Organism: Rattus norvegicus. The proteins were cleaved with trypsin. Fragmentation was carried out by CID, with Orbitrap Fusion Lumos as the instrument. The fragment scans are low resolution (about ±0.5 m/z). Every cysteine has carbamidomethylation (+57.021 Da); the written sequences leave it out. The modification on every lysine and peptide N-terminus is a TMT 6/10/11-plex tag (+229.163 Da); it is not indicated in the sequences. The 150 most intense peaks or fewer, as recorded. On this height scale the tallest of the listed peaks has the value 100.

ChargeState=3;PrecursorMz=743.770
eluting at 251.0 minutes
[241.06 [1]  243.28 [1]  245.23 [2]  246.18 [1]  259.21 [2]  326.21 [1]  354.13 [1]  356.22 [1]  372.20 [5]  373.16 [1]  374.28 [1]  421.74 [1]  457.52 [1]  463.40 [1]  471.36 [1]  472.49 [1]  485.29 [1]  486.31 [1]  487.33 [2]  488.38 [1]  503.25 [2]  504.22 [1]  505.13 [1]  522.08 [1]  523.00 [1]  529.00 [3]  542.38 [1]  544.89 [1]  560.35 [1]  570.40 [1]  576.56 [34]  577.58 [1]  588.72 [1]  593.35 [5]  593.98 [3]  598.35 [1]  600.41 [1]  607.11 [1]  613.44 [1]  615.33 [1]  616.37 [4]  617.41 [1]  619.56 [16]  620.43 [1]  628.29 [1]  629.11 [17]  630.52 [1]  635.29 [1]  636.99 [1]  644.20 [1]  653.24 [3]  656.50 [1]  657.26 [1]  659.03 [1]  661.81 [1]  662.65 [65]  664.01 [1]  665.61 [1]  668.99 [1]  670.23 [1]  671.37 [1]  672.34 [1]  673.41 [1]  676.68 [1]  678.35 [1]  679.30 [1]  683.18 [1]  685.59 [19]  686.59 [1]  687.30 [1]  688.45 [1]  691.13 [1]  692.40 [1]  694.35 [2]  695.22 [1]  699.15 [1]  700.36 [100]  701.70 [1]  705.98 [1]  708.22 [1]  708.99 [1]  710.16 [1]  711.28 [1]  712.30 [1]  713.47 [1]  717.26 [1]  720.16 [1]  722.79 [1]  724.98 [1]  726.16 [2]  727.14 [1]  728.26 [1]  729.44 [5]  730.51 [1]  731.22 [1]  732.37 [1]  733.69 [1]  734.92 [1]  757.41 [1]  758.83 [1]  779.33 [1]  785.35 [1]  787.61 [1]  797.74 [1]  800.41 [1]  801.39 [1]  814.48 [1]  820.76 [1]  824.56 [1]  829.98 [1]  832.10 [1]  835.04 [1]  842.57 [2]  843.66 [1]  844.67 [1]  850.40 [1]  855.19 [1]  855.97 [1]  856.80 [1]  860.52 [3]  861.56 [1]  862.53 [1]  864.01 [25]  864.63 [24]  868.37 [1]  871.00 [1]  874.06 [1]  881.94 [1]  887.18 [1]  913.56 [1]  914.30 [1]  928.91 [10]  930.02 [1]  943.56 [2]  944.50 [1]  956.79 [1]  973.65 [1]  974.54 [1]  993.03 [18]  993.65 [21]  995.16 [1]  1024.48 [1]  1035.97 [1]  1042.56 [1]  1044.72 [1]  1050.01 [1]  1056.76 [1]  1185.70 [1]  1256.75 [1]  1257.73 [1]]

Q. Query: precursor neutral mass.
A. Taking the proton mass 1.00728 off the m/z and then multiplying by 3 gives 2228.288 Da.

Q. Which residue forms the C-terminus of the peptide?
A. Leucine or isoleucine, symbol L/I.

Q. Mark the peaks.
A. 503.25 -> y4, 860.52 -> y5 +K, 529.00 -> b7++, 593.35 -> b8++ +E, 629.11 -> b9++ +A, 685.59 -> b10++ +L, 864.01 -> b11++ +K, 928.91 -> b12++ +E, 993.03 -> b13++ +E, 700.36 -> b14+++ or y10-NH3++, 504.22 -> y4 isotope, 861.56 -> y5 isotope

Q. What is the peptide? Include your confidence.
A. {"LQLETEIEALKEELL": "very high, 99%"}

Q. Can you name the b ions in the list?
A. b7, b8, b9, b10, b11, b12 and b13.

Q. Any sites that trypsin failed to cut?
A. 1, on the C-terminal side of K11.

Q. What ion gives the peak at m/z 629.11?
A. You are looking at b9++ at m/z 629.11, which corresponds to the first 9 residues (LQLETEIEA), charge 2+.

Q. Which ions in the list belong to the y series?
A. y4 and y5.